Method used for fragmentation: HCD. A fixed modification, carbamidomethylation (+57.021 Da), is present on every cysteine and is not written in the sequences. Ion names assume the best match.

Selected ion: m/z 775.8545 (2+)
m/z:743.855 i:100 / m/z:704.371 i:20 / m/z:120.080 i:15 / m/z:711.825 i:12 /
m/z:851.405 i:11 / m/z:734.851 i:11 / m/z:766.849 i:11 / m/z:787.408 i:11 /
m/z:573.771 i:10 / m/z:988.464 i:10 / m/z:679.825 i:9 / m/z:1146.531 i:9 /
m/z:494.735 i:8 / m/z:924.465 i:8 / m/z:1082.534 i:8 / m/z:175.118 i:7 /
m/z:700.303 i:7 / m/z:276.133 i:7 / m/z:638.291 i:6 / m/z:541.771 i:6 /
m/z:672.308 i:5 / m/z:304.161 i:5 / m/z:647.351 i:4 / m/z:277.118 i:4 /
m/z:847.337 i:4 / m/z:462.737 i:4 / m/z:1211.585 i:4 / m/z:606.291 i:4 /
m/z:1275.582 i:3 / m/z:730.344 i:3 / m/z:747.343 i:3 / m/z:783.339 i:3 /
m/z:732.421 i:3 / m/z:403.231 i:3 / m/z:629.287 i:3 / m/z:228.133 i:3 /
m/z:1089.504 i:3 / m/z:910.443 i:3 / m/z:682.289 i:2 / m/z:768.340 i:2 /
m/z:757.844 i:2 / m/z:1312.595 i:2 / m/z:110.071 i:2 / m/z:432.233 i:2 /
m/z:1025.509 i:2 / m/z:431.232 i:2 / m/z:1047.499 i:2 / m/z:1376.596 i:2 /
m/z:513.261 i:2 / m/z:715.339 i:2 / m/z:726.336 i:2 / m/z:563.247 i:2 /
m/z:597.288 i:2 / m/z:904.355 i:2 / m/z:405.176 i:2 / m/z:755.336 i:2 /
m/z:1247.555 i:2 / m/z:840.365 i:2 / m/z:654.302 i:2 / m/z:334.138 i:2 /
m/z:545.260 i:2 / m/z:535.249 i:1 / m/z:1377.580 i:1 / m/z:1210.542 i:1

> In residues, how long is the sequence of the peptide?
Length: 14 residues.

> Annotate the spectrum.
110.071 (imm H), 120.080 (imm F), 175.118 (y1), 276.133 (b3), 277.118 (internal-FE), 304.161 (y2), 334.138 (internal-FEG), 403.231 (y3), 405.176 (b4), 462.737 (y8-CH4SO^2), 494.735 (y8^2), 513.261 (y9-CH4SO^2), 535.249 (a6), 541.771 (y10-CH4SO^2), 545.260 (y9^2), 563.247 (b6), 573.771 (y10^2), 606.291 (y11-CH4SO^2), 629.287 (y11-H2O^2), 638.291 (y11^2), 647.351 (y5), 672.308 (a7), 679.825 (y12-CH4SO^2), 682.289 (b7-H2O), 700.303 (b7), 704.371 (y6), 711.825 (y12^2), 715.339 (y13-CH4SO^2), 743.855 (p-CH4SO^2), 747.343 (y13^2), 766.849 (p-H2O^2), 783.339 (b8-CH4SO), 787.408 (y7-CH4SO), 840.365 (b9-CH4SO), 847.337 (b8), 851.405 (y7), 904.355 (b9), 924.465 (y8-CH4SO), 988.464 (y8), 1025.509 (y9-CH4SO), 1082.534 (y10-CH4SO), 1089.504 (y9), 1146.531 (y10), 1211.585 (y11-CH4SO), 1247.555 (b12), 1275.582 (y11), 1312.595 (b13-CH4SO), 1376.596 (b13)

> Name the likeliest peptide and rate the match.
1. GAFEGTHM(+15.99)GPFVER: secure, 99%

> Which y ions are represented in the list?
y1, y2, y3, y5, y6, y7, y8, y9, y10, y11, y12 and y13.

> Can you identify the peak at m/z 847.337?
The ion observed at m/z 847.337 is b8. It represents the first 8 residues (GAFEGTHM), charge 1+.

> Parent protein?
EH domain-containing protein 2 (EHD2, Q9NZN4), residues 412 to 425.